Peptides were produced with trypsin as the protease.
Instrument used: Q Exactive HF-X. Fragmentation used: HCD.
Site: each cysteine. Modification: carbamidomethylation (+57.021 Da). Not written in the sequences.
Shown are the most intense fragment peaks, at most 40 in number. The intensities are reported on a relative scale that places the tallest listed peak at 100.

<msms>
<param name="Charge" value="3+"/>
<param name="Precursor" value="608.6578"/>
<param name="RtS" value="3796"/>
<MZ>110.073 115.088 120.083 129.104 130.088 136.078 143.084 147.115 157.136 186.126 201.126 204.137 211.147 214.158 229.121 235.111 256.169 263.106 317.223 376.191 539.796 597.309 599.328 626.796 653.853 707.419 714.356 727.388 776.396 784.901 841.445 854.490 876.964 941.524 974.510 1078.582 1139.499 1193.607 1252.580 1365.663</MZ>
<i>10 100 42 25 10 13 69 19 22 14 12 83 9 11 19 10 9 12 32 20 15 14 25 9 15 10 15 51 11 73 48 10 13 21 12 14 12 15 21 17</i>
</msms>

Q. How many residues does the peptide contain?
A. 16 residues in total.

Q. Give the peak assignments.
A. [(147.115, "y(1)"), (204.137, "y(2)"), (317.223, "y(3)"), (707.419, "y(6)"), (854.490, "y(7)"), (941.524, "y(8)"), (1078.582, "y(9)"), (539.796, "y(9)++"), (1193.607, "y(10)"), (597.309, "y(10)++"), (653.853, "y(11)++"), (727.388, "y(12)++"), (784.901, "y(13)++"), (841.445, "y(14)++"), (876.964, "y(15)++"), (143.084, "b(2)"), (256.169, "b(3)"), (129.104, "y(1)-H2O"), (130.088, "y(1)-NH3"), (186.126, "y(2)-H2O"), (776.396, "y(13)-NH3++"), (115.088, "a(2)"), (201.126, "internal LD-CO"), (229.121, "internal LD"), (235.111, "internal SF"), (263.106, "internal DF"), (376.191, "internal LDF"), (110.073, "H immonium"), (120.083, "F immonium"), (136.078, "Y immonium")]

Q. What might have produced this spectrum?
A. AALDFLN(deam)HSFYNLIGK
Assignment confidence: almost certain, 99%
Runners-up: nothing close

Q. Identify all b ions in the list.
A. b2 and b3.

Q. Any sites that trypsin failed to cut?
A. Zero missed sites.

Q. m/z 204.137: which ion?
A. The peak at m/z 204.137 is y(2): the last 2 residues (GK), charge 1+.